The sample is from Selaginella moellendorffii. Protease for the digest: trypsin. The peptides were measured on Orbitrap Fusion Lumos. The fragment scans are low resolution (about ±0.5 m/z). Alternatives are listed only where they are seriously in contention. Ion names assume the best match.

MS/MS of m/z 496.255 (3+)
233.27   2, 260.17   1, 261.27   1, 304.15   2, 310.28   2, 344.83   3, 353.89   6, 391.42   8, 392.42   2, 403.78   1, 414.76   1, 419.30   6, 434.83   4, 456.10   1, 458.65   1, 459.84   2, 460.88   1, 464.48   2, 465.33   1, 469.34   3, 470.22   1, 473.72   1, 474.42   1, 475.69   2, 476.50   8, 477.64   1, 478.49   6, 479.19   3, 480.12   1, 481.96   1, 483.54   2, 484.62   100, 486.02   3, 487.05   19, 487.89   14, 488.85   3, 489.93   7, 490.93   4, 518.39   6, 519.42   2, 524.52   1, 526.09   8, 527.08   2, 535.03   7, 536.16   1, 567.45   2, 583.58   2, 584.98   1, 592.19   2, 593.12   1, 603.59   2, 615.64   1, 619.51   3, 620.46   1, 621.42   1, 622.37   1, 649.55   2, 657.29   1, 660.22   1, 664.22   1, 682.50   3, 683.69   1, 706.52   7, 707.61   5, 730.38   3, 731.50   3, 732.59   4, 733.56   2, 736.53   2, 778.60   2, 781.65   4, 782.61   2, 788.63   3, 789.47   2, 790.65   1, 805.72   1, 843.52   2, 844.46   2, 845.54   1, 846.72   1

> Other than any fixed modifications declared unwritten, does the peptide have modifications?
Nope.

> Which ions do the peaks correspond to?
419.30 is y3 +DER, 518.39 is y4 +V, 619.51 is y5 +T, 706.52 is y6 +S, 353.89 is y6^2+, 682.50 is b6, 781.65 is b7 +V, 391.42 is b7^2+, 434.83 is b8^2+ +S, 535.03 is b10^2+ +TV, 478.49 is b4-18, 519.42 is y4 iso1, 620.46 is y5 iso1, 683.69 is b6 iso1, 782.61 is b7 iso1

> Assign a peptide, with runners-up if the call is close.
RPLEDAVSTVDER 0.95

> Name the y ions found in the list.
y3, y4, y5 and y6.

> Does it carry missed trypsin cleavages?
Zero.

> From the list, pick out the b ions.
b6, b7, b8 and b10.

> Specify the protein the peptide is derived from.
Proteasome activator subunit 4 (SELMODRAFT_182110, D8SRN0), residues 1283 to 1295 (shared; other genes: 1).